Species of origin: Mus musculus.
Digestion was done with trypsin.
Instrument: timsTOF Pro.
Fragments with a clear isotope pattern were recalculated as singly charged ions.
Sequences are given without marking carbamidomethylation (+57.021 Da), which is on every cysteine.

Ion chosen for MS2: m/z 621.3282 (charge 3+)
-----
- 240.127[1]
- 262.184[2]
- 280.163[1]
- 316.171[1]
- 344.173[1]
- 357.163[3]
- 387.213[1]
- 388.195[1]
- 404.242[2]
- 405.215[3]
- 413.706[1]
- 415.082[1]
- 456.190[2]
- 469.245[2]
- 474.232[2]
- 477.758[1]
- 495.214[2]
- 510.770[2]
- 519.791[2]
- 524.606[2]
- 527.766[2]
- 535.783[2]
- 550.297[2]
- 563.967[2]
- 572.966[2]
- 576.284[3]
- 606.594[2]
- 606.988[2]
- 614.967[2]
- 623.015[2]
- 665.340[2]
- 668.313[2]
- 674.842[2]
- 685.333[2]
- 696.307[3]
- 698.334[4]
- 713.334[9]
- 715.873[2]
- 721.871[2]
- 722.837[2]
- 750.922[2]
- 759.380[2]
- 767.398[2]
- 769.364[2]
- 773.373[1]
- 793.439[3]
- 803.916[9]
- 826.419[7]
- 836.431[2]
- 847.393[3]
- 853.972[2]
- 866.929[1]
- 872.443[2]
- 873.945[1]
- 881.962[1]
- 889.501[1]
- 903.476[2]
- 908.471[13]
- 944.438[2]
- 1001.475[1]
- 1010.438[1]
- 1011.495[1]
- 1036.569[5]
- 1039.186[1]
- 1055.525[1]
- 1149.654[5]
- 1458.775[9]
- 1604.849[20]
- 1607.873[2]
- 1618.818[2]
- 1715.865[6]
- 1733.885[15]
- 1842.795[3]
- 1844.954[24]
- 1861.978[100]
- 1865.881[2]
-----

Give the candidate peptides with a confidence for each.
KEFGGGHIKDELFGTVK
ID confidence: very high, 99%

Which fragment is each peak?
405.215 b3
413.706 b8^2+
469.245 b9-NH3^2+
477.758 b9^2+
576.284 b6
696.307 b7-NH3
713.334 b7
793.439 y7
826.419 b8
908.471 y8
1036.569 y9
1149.654 y10
1604.849 y15
1715.865 b16
1733.885 y16
1861.978 prec

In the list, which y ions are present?
y7, y8, y9, y10, y15 and y16.

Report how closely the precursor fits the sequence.
theoretical_mz=621.3317; error=-5.7 ppm.

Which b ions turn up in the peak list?
b3, b6, b7, b8, b9 and b16.